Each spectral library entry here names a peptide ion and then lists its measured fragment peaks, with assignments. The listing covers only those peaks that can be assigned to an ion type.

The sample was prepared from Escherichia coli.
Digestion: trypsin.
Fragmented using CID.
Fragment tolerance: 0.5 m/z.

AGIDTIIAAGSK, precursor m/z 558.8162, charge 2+
549.86   100 = prec-H2O^2
875.36   61 = y(9)
546.19   46 = y(6)
433.16   23 = y(5)
242.16   23 = b(3)
659.34   20 = y(7)
760.31   18 = y(8)
876.34   16 = y(9)+i
684.25   16 = b(7)
362.16   15 = y(4)
826.37   14 = b(9)
571.18   13 = b(6)
458.19   12 = b(5)
494.85   12 = y(10)^2
357.10   12 = b(4)
743.31   12 = y(8)-NH3
755.32   10 = b(8)
291.11   10 = y(3)
547.11   9 = y(6)+i
742.29   7 = y(8)-H2O
Confidence: 0.99

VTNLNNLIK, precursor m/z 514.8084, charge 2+
828.34   100 = y(7)
505.88   82 = prec-H2O^2
829.35   37 = y(7)+i
601.24   31 = y(5)
465.36   26 = y(8)^2
929.41   25 = y(8)
714.38   21 = y(6)
414.87   15 = y(7)^2
201.11   14 = b(2)
882.39   14 = b(8)
865.33   12 = b(8)-NH3
428.13   9 = b(4)
602.21   8 = y(5)+i
930.39   7 = y(8)+i
173.10   7 = a(2)
400.18   6 = a(4)
260.08   6 = y(2)
315.11   6 = b(3)
487.20   6 = y(4)
715.35   5 = y(6)+i
Confidence: 0.99

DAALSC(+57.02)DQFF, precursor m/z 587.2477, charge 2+
371.15   100 = b(4)
578.23   78 = prec-H2O^2
803.15   58 = y(6)
1008.29   55 = b(9)
861.14   27 = b(8)
556.03   23 = y(4)
458.14   19 = b(5)
716.13   19 = y(5)
1009.28   18 = b(9)+i
313.07   18 = y(2)
354.10   16 = b(4)-NH3
618.10   13 = b(6)
343.11   13 = a(4)
804.25   11 = y(6)+i
Confidence: 0.99